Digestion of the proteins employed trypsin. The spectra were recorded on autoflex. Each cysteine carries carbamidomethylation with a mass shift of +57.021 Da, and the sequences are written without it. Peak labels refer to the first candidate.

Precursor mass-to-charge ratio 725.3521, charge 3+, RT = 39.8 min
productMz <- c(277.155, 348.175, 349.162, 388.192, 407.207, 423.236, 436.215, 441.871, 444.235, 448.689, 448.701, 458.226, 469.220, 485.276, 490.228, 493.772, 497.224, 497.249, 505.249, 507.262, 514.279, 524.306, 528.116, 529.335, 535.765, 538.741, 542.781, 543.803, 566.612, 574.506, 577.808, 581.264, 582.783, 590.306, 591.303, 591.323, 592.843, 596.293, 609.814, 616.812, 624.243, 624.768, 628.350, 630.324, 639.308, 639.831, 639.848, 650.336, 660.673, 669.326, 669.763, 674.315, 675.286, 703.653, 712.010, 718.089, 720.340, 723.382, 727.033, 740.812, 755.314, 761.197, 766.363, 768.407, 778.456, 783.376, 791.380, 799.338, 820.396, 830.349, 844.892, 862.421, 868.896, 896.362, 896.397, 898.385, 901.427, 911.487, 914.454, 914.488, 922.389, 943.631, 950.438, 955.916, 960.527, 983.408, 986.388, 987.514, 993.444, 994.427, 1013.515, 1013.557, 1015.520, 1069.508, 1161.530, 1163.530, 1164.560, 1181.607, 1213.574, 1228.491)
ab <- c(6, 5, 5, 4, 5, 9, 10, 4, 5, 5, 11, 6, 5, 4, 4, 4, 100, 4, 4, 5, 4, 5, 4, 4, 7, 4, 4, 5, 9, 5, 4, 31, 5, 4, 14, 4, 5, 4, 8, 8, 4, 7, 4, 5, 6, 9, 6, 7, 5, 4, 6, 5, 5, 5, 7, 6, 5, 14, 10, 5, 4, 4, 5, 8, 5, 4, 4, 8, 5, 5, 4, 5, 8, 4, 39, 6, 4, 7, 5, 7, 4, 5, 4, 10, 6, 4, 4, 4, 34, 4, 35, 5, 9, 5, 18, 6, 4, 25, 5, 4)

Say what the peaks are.
423.236 = y3 +FTR | 639.308 = y5 +TD | 799.338 = y6 +C | 896.397 = y7 +P | 448.701 = y7++ | 993.444 = y8 +P | 497.224 = y8++ | 1161.530 = y10 +PA | 581.264 = y10++ | 277.155 = b2 +LY | 650.336 = b5 +VHH | 914.454 = b7 +TY | 1013.515 = b8 +V | 507.262 = b8++ | 1181.607 = b10 +PA | 591.303 = b10++ | 639.831 = b11++ +P

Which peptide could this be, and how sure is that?
LYVHHTYVPAPPCTDFTR
Confidence: very strong, 99%
Could also be: nothing close

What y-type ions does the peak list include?
y3, y5, y6, y7, y8 and y10.